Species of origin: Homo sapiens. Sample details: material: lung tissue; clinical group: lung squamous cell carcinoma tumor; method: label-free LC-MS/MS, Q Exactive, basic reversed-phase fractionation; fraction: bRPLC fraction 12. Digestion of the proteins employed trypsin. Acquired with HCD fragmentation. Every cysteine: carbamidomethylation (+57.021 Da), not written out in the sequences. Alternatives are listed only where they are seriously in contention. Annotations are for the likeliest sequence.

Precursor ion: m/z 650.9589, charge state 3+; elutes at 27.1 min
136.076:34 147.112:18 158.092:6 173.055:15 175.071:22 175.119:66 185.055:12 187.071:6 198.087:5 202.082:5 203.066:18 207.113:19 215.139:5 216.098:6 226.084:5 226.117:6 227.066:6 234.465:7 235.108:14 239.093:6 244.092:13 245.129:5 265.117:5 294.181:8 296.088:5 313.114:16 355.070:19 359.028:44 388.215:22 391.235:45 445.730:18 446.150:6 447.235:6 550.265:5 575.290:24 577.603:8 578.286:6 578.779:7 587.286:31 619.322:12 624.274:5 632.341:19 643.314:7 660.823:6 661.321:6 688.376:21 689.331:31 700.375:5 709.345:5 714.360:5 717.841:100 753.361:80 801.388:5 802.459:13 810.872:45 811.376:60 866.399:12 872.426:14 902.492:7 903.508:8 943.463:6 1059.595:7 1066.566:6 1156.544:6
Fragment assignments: y13(2+) (717.841); y14(2+) (753.361); y1 (175.119); y15(2+) 13C (811.376); y15(2+) (810.872); y10(2+) (587.286); y12(2+) (689.331); a2 (175.071); y6(2+) (388.215); y7(2+) (445.730); b2 (203.066); b3-H2O (313.114); internal QD (244.092); b2-H2O (185.055); y5 (619.322); y10-NH3(2+) (578.779); y11(2+) 13C (661.321); internal SQ (216.098); y11(2+) (660.823); y10-NH3 (1156.544); internal DA (187.071); y10-H2O(2+) (578.286); y1-NH3 (158.092); b4 (446.150); internal LM (245.129); internal SQ-H2O (198.087); y9-NH3(2+) (550.265)
Match: DSQDAGGFGPEDRLMAER
Certainty: 0.99
Mods: none; Chemical formula: C79H123N25O31S; Precursor error: +0.6 ppm; Cleavages seen: 11 of 17; From protein: Plectin (PLEC, Q15149); Protein positions: 1076-1093; Neutral mass: 1949.855 Da